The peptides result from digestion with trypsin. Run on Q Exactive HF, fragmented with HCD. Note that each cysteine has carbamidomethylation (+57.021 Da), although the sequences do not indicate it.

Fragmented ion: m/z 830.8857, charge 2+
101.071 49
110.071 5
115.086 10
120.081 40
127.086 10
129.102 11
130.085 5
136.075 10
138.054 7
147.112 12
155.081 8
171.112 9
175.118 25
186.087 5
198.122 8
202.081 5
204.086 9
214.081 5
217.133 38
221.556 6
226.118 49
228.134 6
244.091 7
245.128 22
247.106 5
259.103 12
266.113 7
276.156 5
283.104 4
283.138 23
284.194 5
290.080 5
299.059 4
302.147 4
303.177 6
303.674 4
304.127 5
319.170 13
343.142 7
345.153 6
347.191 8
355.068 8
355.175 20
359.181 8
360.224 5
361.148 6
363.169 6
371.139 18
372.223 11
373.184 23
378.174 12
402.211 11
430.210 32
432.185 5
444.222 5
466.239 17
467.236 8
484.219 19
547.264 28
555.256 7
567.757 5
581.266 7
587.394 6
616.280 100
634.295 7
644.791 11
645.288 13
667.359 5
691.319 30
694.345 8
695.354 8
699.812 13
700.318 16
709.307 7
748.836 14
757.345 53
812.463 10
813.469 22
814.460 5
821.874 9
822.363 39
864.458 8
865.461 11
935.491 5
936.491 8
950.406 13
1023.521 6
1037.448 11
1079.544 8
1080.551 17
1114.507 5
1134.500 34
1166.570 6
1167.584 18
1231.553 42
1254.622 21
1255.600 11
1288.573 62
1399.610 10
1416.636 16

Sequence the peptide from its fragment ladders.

For the precursor at m/z 830.8857 in charge state 2+, the neutral mass is 1659.757 Da.

y ions read from the C-terminal end; the starting point is water plus a proton (19.018):
y1 175.118: +156.100 = R
y3 319.170: +144.052 = a gap, perhaps G + S
y5 547.264: +228.094 = a gap, perhaps D + L/I, or E + V, or M + P, or N + N
y6 634.295: +87.031 = S
y7 691.319: +57.024 = G
y8 822.363: +131.044 = M
y10 1037.448: +215.085 = a gap, perhaps N + T, or Q + S
y11 1134.500: +97.052 = P
y12 1231.553: +97.053 = P
y13 1288.573: +57.020 = G
y14 1416.636: +128.063 = Q
The gap from the last y ion to the whole peptide (MH+) is 244.13, which corresponds to a gap, perhaps F + P, or L/I + M

For the b series, read from the N-terminus and start from a proton (1.007):
b2 245.128: +244.121 = a gap, perhaps F + P, or L/I + M
b3 373.184: +128.056 = Q
b4 430.210: +57.026 = G
b? 1399.610: +969.400 = a stretch that the mass alone does not identify
How far from the last b ion to MH+ minus water? 243.14 = a gap, perhaps R + S

Given the precursor mass, the b ion at 1399.610 and the y ion at 319.170 break bonds that are 57.01 apart: G
Given the precursor mass, the b ion at 1399.610 and the y ion at 175.118 break bonds that are 87.04 apart: S

What the steps support is {244.121}QGPP{215.085}MGS{228.094}GSR; they leave the rest open.

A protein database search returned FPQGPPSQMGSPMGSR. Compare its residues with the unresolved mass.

244.121: FP, 244.121 by calculation
215.085: SQ, 215.091 by calculation
228.094: PM, 228.093 by calculation
The peptide's calculated mass is 1659.750 Da.

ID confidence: firm
Identified fragments: 175.118 (y(1)), 319.170 (y(3)), 547.264 (y(5)), 634.295 (y(6)), 691.319 (y(7)), 822.363 (y(8)), 1037.448 (y(10)), 1134.500 (y(11)), 567.757 (y(11)²⁺), 1231.553 (y(12)), 616.280 (y(12)²⁺), 1288.573 (y(13)), 644.791 (y(13)²⁺), 1416.636 (y(14)), 757.345 (y(15)²⁺), 245.128 (b(2)), 373.184 (b(3)), 430.210 (b(4)), 1399.610 (b(14)), 302.147 (y(3)-NH3), 699.812 (y(14)-H2O²⁺), 748.836 (y(15)-NH3²⁺), 355.175 (b(3)-H2O), 217.133 (a(2)), 402.211 (a(4)), 821.874 (precursor-H2O²⁺), 127.086 (int(GP-CO)), 155.081 (int(GP)), 186.087 (int(QG)), 198.122 (int(PQ-CO)), 226.118 (int(PQ)), 283.138 (int(PQG)), 101.071 (imm. Q), 120.081 (imm. F), 645.288 (y(13)²⁺ iso1), 700.318 (y(14)-H2O²⁺ iso1)